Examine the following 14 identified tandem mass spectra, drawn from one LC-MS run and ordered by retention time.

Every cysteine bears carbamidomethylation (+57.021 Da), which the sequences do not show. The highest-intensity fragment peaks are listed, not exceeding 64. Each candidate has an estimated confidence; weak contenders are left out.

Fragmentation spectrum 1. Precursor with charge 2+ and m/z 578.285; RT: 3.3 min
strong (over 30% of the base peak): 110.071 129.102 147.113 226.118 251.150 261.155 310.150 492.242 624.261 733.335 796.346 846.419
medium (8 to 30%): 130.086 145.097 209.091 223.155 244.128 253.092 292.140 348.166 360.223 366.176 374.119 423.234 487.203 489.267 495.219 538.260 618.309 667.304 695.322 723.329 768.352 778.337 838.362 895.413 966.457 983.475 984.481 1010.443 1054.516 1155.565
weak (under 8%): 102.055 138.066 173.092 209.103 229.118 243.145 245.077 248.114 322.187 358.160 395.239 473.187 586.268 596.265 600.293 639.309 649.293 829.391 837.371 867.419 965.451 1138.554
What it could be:
1. TAHLDEEVNK | confident
Identified fragments: 147.113 y1, 261.155 y2, 360.223 y3, 489.267 y4, 618.309 y5, 733.335 y6, 846.419 y7, 983.475 y8, 492.242 y8(2+), 1054.516 y9, 173.092 b2, 310.150 b3, 423.234 b4, 538.260 b5, 667.304 b6, 796.346 b7, 895.413 b8, 129.102 y1-18, 130.086 y1-17, 243.145 y2-18, 244.128 y2-17, 600.293 y5-18, 829.391 y7-17, 966.457 y8-17, 292.140 b3-18, 649.293 b6-18, 778.337 b7-18, 145.097 a2, 395.239 a4, 639.309 a6, 768.352 a7, 867.419 a8, 1155.565 parent, 209.103 internal AH, 223.155 internal HL-28, 229.118 internal LD, 245.077 internal DE, 251.150 internal HL, 322.187 internal AHL, 358.160 internal LDE, 366.176 internal HLD, 374.119 internal DEE, 473.187 internal DEEV, 487.203 internal LDEE, 495.219 internal HLDE, 102.055 E immonium, 110.071 H immonium

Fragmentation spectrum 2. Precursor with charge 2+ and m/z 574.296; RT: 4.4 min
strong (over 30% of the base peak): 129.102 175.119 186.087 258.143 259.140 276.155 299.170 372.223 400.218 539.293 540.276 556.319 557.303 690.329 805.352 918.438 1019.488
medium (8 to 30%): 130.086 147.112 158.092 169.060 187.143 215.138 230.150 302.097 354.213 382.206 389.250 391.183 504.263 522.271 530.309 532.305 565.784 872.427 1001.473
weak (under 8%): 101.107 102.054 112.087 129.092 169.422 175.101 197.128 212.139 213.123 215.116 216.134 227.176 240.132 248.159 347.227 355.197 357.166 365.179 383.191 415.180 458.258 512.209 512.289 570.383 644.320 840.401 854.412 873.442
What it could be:
1. KTLDGELDEK | confident
Identified fragments: 147.112 y1, 276.155 y2, 391.183 y3, 504.263 y4, 690.329 y6, 805.352 y7, 918.438 y8, 1019.488 y9, 230.150 b2, 458.258 b4, 258.143 b5(2+), 644.320 b6, 872.427 b8, 1001.473 b9, 129.102 y1-18, 130.086 y1-17, 212.139 b2-18, 213.123 b2-17, 854.412 b8-18, 101.107 a1, 565.784 parent-17(2+), 302.097 internal DGE, 415.180 internal LDGE, 102.054 E immonium

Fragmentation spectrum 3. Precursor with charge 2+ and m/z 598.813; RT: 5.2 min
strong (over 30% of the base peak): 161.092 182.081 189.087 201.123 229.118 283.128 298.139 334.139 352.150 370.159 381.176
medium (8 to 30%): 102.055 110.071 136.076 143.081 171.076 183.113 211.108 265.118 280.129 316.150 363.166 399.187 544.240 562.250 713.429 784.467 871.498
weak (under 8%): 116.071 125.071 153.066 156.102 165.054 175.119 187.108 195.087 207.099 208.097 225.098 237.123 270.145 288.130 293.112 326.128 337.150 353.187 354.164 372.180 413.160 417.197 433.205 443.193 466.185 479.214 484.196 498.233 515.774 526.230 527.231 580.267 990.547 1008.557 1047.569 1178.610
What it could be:
1. MGHSAPLTNIR | probable
Identified fragments: 175.119 y1, 713.429 y6, 784.467 y7, 871.498 y8, 1008.557 y9, 326.128 b3, 413.160 b4, 484.196 b5, 990.547 y9-18, 1047.569 y10-18, 466.185 b5-18, 110.071 H immonium

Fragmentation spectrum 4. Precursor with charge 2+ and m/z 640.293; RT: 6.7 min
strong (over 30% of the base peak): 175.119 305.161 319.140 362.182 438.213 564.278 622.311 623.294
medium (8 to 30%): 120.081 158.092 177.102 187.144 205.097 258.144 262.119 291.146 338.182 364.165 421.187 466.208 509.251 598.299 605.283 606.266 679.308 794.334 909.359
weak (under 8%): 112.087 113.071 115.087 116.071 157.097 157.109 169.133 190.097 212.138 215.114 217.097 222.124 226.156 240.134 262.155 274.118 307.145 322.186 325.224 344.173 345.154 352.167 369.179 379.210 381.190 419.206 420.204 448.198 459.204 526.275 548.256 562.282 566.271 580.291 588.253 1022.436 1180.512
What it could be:
1. VGTIDDDPEYR | confident
Identified fragments: 175.119 y1, 338.182 y2, 564.278 y4, 679.308 y5, 794.334 y6, 909.359 y7, 1022.436 y8, 1180.512 y10, 157.097 b2, 258.144 b3, 157.109 y1-18, 158.092 y1-17, 240.134 b3-18, 112.087 R-17 immonium

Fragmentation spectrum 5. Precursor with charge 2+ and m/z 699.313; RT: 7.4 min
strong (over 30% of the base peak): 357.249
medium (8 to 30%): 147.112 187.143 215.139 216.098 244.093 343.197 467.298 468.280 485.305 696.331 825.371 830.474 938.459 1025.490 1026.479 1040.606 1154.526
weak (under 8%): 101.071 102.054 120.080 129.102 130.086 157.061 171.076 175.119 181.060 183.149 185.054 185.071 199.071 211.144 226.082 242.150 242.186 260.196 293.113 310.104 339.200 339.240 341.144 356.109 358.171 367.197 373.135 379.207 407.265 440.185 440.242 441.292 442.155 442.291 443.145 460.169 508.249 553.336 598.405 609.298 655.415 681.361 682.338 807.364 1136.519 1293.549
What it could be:
1. NEESLESTEGFR | confident
Identified fragments: 175.119 y1, 379.207 y3, 508.249 y4, 609.298 y5, 696.331 y6, 825.371 y7, 938.459 y8, 1025.490 y9, 1154.526 y10, 244.093 b2, 373.135 b3, 460.169 b4, 807.364 y7-18, 1136.519 y10-18, 226.082 b2-18, 356.109 b3-17, 442.155 b4-18, 443.145 b4-17, 216.098 a2, 102.054 E immonium, 120.080 F immonium

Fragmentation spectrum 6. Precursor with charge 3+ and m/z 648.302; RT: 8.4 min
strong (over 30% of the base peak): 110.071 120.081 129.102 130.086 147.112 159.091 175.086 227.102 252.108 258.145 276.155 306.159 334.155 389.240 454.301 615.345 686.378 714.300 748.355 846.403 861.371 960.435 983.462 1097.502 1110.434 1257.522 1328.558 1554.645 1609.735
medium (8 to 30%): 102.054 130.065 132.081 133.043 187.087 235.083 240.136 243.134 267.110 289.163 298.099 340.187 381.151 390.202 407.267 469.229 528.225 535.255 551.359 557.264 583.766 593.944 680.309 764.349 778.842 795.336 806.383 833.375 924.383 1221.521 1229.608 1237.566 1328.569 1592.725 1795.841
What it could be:
1. FWNHEFVHCAPEIEK | confident
Identified fragments: 147.112 y1, 276.155 y2, 389.240 y3, 615.345 y5, 686.378 y6, 846.403 y7, 983.462 y8, 1229.608 y10, 748.355 y12(2+), 1609.735 y13, 1795.841 y14, 334.155 b2, 714.300 b5, 861.371 b6, 960.435 b7, 1097.502 b8, 1257.522 b9, 1328.558 b10, 1554.645 b12, 129.102 y1-18, 130.086 y1-17, 258.145 y2-18, 1592.725 y13-17, 306.159 a2, 833.375 a6, 227.102 internal PE, 243.134 internal EI, 252.108 internal NH, 267.110 internal HE, 298.099 internal HC, 340.187 internal PEI, 381.151 internal NHE, 469.229 internal PEIE, 102.054 E immonium, 110.071 H immonium, 120.081 F immonium, 133.043 C(cam) immonium, 159.091 W immonium

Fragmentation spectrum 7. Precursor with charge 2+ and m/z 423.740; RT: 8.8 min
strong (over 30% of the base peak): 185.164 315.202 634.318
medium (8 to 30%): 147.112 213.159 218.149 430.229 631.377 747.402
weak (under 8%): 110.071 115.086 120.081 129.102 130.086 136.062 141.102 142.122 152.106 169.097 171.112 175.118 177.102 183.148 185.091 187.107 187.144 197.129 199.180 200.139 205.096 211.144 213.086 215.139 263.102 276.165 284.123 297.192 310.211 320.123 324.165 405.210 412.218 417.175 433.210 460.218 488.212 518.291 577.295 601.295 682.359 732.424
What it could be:
1. VLGFDPAK | confident
Identified fragments: 147.112 y1, 218.149 y2, 315.202 y3, 430.229 y4, 577.295 y5, 634.318 y6, 747.402 y7, 213.159 b2, 129.102 y1-18, 130.086 y1-17, 200.139 y2-18, 297.192 y3-18, 412.218 y4-18, 682.359 b7-18, 185.164 a2, 141.102 internal PA-28, 169.097 internal PA, 171.112 internal LG, 177.102 internal GF-28, 185.091 internal DP-28, 205.096 internal GF, 213.086 internal DP, 263.102 internal FD, 284.123 internal DPA, 320.123 internal GFD, 417.175 internal GFDP, 433.210 internal LGFD, 120.081 F immonium

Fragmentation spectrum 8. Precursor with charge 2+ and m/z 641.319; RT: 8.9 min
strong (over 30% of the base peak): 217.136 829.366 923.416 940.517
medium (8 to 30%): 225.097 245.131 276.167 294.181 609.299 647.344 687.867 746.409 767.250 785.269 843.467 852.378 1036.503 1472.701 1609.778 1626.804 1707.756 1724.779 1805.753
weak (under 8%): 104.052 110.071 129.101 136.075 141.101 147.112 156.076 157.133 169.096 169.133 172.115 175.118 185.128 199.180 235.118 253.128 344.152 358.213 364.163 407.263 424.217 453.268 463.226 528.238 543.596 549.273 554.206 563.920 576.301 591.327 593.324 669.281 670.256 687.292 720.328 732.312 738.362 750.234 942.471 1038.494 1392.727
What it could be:
1. EPLLPPEDDTR | confident
Identified fragments: 175.118 y1, 276.167 y2, 732.312 y6, 829.366 y7, 453.268 b4, 1038.494 y9-17

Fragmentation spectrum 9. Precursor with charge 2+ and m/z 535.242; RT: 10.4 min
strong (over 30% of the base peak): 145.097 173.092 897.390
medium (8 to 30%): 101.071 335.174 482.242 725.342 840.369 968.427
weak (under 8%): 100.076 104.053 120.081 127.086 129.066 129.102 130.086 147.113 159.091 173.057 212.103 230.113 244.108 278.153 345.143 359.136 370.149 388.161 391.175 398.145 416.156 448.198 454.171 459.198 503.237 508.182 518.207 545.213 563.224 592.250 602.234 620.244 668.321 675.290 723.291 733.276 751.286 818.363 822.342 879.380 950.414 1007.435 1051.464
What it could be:
1. TAGDGWFGMK | confident
Identified fragments: 147.113 y1, 278.153 y2, 335.174 y3, 482.242 y4, 668.321 y5, 725.342 y6, 840.369 y7, 897.390 y8, 968.427 y9, 173.092 b2, 230.113 b3, 345.143 b4, 129.102 y1-18, 130.086 y1-17, 879.380 y8-18, 950.414 y9-18, 212.103 b3-18, 145.097 a2, 101.071 internal AG-28, 129.066 internal AG, 173.057 internal GD, 244.108 internal GW, 359.136 internal DGW, 391.175 internal GWF, 416.156 internal GDGW, 448.198 internal GWFG, 104.053 M immonium, 120.081 F immonium, 159.091 W immonium

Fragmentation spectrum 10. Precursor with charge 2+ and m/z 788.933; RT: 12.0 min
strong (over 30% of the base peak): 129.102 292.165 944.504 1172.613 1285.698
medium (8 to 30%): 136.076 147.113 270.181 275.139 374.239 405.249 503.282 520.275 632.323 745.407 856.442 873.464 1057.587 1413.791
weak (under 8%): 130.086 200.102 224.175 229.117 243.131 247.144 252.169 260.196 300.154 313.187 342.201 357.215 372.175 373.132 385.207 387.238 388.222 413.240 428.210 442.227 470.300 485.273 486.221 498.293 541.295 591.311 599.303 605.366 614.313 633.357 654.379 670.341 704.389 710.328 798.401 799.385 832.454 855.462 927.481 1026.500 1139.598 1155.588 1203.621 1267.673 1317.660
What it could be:
1. YKLDIAQLEENLK | confident
Identified fragments: 147.113 y1, 260.196 y2, 374.239 y3, 503.282 y4, 632.323 y5, 745.407 y6, 873.464 y7, 944.504 y8, 1057.587 y9, 1172.613 y10, 1285.698 y11, 1413.791 y12, 292.165 b2, 405.249 b3, 520.275 b4, 633.357 b5, 704.389 b6, 832.454 b7, 1203.621 b10, 1317.660 b11, 129.102 y1-18, 130.086 y1-17, 357.215 y3-17, 485.273 y4-18, 614.313 y5-18, 855.462 y7-18, 856.442 y7-17, 927.481 y8-17, 1155.588 y10-17, 275.139 b2-17, 387.238 b3-18, 388.222 b3-17, 605.366 a5, 200.102 internal AQ, 229.117 internal LD, 243.131 internal LE, 300.154 internal DIA, 313.187 internal IAQ, 342.201 internal LDI, 372.175 internal LEE, 373.132 internal EEN, 413.240 internal LDIA, 428.210 internal DIAQ, 442.227 internal AQLE, 486.221 internal LEEN, 136.076 Y immonium

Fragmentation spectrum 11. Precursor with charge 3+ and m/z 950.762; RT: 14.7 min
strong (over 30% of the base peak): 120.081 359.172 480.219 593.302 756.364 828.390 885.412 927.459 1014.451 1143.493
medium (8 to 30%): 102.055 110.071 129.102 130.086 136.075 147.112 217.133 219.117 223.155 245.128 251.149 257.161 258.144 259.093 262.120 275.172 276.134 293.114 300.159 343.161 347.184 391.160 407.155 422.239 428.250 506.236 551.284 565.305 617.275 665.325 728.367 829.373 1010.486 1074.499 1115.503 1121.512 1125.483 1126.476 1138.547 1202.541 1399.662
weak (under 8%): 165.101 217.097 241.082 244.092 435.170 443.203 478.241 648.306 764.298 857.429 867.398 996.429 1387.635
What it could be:
1. HLNDIYEEEPFNFQM[Oxidation]VYNEFQK | confident
Identified fragments: 147.112 y1, 275.172 y2, 422.239 y3, 551.284 y4, 665.325 y5, 828.390 y6, 927.459 y7, 1074.499 y8, 1202.541 y9, 251.149 b2, 480.219 b4, 593.302 b5, 756.364 b6, 885.412 b7, 443.203 b7(2+), 1014.451 b8, 1143.493 b9, 1387.635 b11, 129.102 y1-18, 130.086 y1-17, 257.161 y2-18, 258.144 y2-17, 648.306 y5-17, 1010.486 y8-64, 1138.547 y9-64, 1399.662 y11-64, 347.184 b3-18, 867.398 b7-18, 996.429 b8-18, 1125.483 b9-18, 1126.476 b9-17, 223.155 a2, 565.305 a5, 728.367 a6, 1115.503 a9, 217.133 internal PF-28, 241.082 internal EE-18, 244.092 internal NE, 245.128 internal PF, 259.093 internal EE, 262.120 internal FN, 276.134 internal FQ, 293.114 internal YE, 343.161 internal LND, 359.172 internal PFN, 391.160 internal NEF, 407.155 internal YNE, 506.236 internal PFNF, 102.055 E immonium, 110.071 H immonium, 120.081 F immonium, 136.075 Y immonium

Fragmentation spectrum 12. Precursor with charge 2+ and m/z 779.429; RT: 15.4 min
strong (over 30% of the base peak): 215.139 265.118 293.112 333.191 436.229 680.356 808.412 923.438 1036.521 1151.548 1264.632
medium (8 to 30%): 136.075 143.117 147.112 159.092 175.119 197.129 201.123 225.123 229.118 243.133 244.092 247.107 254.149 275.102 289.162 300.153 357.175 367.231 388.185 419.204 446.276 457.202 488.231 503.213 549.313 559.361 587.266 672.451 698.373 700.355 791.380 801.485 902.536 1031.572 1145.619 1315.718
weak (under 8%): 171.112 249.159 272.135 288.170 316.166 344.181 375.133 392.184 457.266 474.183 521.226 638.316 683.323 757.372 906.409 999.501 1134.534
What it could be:
1. ELGLNETEILIWK | confident
Identified fragments: 147.112 y1, 333.191 y2, 446.276 y3, 559.361 y4, 672.451 y5, 801.485 y6, 902.536 y7, 1031.572 y8, 1145.619 y9, 1315.718 y11, 243.133 b2, 300.153 b3, 757.372 b7, 999.501 b9, 316.166 y2-17, 225.123 b2-18, 638.316 b6-18, 215.139 a2, 344.181 internal TEI, 357.175 internal LNE, 457.266 internal TEIL, 474.183 internal NETE, 159.092 W immonium

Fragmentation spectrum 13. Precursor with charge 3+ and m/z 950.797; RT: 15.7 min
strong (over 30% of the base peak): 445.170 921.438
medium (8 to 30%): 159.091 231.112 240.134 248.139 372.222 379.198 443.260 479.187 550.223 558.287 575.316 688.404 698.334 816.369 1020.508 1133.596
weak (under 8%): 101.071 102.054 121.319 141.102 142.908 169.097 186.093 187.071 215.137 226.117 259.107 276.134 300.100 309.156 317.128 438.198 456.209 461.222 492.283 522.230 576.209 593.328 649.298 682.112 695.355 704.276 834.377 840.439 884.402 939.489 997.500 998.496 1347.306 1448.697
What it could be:
1. QFEGMQLPAASELEWLVPEHDAPQK | probable
Identified fragments: 372.222 y3, 443.260 y4, 558.287 y5, 695.355 y6, 921.438 y8, 461.222 y8(2+), 1020.508 y9, 1133.596 y10, 1448.697 y12, 276.134 b2, 834.377 b7, 259.107 b2-17, 445.170 b4-17, 576.209 b5-17, 704.276 b6-17, 816.369 b7-18, 101.071 a1, 248.139 a2, 141.102 internal PA-28, 169.097 internal PA, 187.071 internal EG, 226.117 internal PQ, 240.134 internal PAA, 317.128 internal GMQ, 456.209 internal PAASE, 479.187 internal PEHD, 550.223 internal PEHDA, 102.054 E immonium, 159.091 W immonium

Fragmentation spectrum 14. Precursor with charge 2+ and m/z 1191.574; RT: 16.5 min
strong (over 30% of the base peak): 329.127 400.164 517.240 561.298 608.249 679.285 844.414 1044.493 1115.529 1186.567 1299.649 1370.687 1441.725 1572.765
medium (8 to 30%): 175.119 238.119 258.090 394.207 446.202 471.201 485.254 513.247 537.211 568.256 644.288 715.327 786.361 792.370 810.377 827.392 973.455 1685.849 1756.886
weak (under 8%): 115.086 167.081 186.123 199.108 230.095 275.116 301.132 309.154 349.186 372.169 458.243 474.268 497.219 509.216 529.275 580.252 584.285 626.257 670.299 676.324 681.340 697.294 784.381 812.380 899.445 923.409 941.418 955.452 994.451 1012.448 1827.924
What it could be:
1. EPAPCAALMAALAAAEPADSGLER | confident
Identified fragments: 175.119 y1, 474.268 y4, 561.298 y5, 676.324 y6, 844.414 y8, 973.455 y9, 1044.493 y10, 1115.529 y11, 1186.567 y12, 1299.649 y13, 1370.687 y14, 1441.725 y15, 1572.765 y16, 1685.849 y17, 1756.886 y18, 1827.924 y19, 626.257 b6, 697.294 b7, 810.377 b8, 941.418 b9, 1012.448 b10, 827.392 y8-17, 955.452 y9-18, 537.211 b5-18, 608.249 b6-18, 679.285 b7-18, 792.370 b8-18, 923.409 b9-18, 994.451 b10-18, 199.108 a2, 230.095 internal PC-28, 258.090 internal PC, 329.127 internal APC, 400.164 internal APCA, 497.219 internal PAPCA, 513.247 internal PCAAL, 568.256 internal PAPCAA, 644.288 internal PCAALM

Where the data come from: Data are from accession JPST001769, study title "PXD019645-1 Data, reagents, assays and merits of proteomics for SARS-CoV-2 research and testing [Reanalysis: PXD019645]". The peptides come from proteins digested with trypsin. Acquisition was done on Orbitrap Fusion Lumos.